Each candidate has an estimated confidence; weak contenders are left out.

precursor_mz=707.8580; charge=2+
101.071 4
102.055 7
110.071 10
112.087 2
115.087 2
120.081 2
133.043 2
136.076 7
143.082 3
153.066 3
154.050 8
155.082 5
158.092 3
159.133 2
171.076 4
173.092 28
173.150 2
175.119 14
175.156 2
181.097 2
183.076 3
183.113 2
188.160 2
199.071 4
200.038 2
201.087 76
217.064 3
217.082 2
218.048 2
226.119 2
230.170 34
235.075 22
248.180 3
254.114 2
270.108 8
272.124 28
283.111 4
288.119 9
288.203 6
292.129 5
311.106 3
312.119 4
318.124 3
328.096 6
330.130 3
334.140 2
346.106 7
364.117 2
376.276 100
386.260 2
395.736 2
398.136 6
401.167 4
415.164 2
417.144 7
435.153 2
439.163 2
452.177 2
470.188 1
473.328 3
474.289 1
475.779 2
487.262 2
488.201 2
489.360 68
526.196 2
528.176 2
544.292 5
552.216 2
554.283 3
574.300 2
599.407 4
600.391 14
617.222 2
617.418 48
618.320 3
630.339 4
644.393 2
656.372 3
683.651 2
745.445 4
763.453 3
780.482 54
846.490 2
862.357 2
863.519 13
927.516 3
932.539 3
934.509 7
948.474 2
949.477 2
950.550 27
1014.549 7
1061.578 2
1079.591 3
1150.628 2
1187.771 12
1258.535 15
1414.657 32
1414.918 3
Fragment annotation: {"376.276": "y1 +K[TMT6plex]", "489.360": "y2 +I", "617.418": "y3 +Q", "780.482": "y4 +Y", "927.516": "y5 +M[Oxidation]", "1014.549": "y6 +S", "201.087": "b2 +AE", "272.124": "b3 +A", "401.167": "b4 +E", "488.201": "b5 +S", "599.407": "y3-H2O", "600.391": "y3-NH3", "763.453": "y4-NH3", "863.519": "y5-CH4SO", "950.550": "y6-CH4SO", "1079.591": "y7-CH4SO", "1150.628": "y8-CH4SO", "183.076": "b2-H2O", "254.114": "b3-H2O", "470.188": "b5-H2O", "617.222": "b6-H2O", "862.357": "b8-CH4SO", "173.092": "a2", "199.071": "int. ES-H2O", "217.064": "int. SM[Oxidation]-H2O", "217.082": "int. ES", "235.075": "int. SM[Oxidation]", "270.108": "int. AES-H2O", "283.111": "int. M[Oxidation]Y-CO", "288.119": "int. AES", "292.129": "int. YQ", "311.106": "int. M[Oxidation]Y", "312.119": "int. EAE-H2O", "330.130": "int. EAE", "346.106": "int. ESM[Oxidation]-H2O", "364.117": "int. ESM[Oxidation]", "398.136": "int. SM[Oxidation]Y", "435.153": "int. AESM[Oxidation]", "439.163": "int. M[Oxidation]YQ", "526.196": "int. SM[Oxidation]YQ", "101.071": "immonium Q", "102.055": "immonium E", "136.076": "immonium Y", "230.170": "intact tag"}
ID: AEAESM[Oxidation]YQIK[TMT6plex]
Reliability: almost certain, 99%
Monoisotopic mass: 1413.7013 Da
Explained intensity: 73%
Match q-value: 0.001
From protein: Keratin, type II cytoskeletal 8 (KRT8, P05787)
Neutral mass: 1413.701 Da
Order not fixed by the main ion series: A1-E2

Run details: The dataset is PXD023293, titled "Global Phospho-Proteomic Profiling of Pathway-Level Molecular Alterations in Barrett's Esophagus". The specimen is from Homo sapiens. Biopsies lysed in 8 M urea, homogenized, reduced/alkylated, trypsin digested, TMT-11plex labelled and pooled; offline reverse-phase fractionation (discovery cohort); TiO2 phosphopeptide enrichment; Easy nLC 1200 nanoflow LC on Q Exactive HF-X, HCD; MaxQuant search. Experimental condition: material: esophageal biopsy; multiplexed: Barrett's esophagus, paired adjacent normal and non-Barrett's control biopsies. Proteins were digested with trypsin. Instrument = Q Exactive HF-X. Fragment m/z values are singly charged equivalents where a charge could be assigned, and as recorded otherwise.